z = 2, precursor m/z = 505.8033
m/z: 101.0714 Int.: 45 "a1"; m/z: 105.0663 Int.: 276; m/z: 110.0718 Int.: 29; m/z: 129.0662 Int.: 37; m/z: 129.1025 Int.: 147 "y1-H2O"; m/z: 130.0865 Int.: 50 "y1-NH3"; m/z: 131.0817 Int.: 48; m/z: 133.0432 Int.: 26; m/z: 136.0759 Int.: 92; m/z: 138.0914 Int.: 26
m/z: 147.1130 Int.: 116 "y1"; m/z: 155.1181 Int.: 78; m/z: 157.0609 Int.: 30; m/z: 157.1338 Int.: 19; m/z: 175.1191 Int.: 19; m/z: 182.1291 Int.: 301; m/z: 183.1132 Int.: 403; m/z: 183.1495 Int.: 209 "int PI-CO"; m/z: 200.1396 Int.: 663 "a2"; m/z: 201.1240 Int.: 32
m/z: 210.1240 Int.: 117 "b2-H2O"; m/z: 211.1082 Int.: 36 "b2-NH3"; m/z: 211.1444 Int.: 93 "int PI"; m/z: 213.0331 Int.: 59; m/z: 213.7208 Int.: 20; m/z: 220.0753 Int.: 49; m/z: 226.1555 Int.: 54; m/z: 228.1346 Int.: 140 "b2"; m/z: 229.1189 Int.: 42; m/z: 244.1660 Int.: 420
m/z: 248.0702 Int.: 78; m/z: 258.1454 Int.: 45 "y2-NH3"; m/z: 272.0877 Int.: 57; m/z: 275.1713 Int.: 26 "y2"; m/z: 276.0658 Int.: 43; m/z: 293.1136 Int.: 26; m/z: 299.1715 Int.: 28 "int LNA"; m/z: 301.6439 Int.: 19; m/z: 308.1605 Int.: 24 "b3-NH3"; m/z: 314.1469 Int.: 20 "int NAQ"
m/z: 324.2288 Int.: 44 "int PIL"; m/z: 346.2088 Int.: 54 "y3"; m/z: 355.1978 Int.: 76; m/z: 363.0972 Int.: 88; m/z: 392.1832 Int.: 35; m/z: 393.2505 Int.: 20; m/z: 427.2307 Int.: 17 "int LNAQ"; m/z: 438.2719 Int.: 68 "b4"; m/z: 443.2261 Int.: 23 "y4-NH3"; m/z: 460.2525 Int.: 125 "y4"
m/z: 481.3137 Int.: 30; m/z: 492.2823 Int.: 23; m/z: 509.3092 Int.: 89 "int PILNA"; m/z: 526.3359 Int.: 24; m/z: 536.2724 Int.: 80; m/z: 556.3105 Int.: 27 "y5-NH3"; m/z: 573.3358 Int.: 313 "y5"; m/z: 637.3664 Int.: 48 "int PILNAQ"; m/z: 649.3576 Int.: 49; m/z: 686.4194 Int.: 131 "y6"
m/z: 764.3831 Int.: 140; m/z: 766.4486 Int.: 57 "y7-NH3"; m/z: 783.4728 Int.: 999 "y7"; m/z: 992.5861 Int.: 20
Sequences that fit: {"QVPILNAQK": "99%"}
Modified residues: none; Theoretical neutral mass: 1009.5920 Da; Precursor error: +0.0 ppm; Explained intensity: 57%; Protein match: Vitamin K-dependent protein Z (proz.L, A0A1L8HH14); Cleavage: one end was not made by the enzyme; Order not shown by the fragments: Q1-V2

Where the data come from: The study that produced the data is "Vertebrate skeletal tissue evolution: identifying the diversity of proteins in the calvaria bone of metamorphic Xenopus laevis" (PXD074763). The sample material stems from Xenopus laevis. Experimental condition: material: calvaria bone (frontoparietal); time: stage NF60 (metamorphic tadpole). Protein digestion was performed with trypsin. Instrument: Q Exactive HF-X. Multiply charged fragments may be listed at their singly charged m/z, since the data were charge-deconvoluted.